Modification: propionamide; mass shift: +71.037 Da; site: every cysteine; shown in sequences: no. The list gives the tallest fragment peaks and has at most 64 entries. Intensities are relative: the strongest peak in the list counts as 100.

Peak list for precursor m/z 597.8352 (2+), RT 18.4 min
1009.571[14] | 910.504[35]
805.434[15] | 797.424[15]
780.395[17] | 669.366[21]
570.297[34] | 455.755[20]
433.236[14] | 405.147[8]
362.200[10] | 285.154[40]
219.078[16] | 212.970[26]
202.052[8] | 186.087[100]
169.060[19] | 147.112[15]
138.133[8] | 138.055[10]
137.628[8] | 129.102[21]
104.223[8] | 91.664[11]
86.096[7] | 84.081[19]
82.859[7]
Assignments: 84.081 is immonium K-NH3 | 86.096 is immonium L/I | 129.102 is y1-H2O | 147.112 is y1 | 169.060 is b2-NH3 | 186.087 is b2 | 285.154 is b3 | 362.200 is y4 | 433.236 is y5 | 455.755 is y9^2 | 570.297 is y6 | 669.366 is y7 | 780.395 is y8-NH3 | 797.424 is y8 | 910.504 is y9 | 1009.571 is y10
Proposed sequence: GQVLQVHAGSAK
Probability correct: 99%
Competing matches: none found
Calculated monoisotopic mass: 1193.6517 Da
Explained intensity: 76%
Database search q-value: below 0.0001
Protein match: Peroxisomal 2,4-dienoyl-CoA reductase [(3E)-enoyl-CoA-producing] (DECR2, Q3ZBW6)
Protein positions: 171-182
Taxon: Bos taurus

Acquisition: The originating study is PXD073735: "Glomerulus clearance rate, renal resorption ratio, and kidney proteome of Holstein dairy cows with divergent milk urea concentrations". The sample is from Bos taurus. Recorded for this sample: strain: German Holstein; material: kidney cortex and medulla; medium: total mixed ration, 15% crude protein. Protease used: trypsin. The experiment used Q Exactive HF as its mass spectrometer.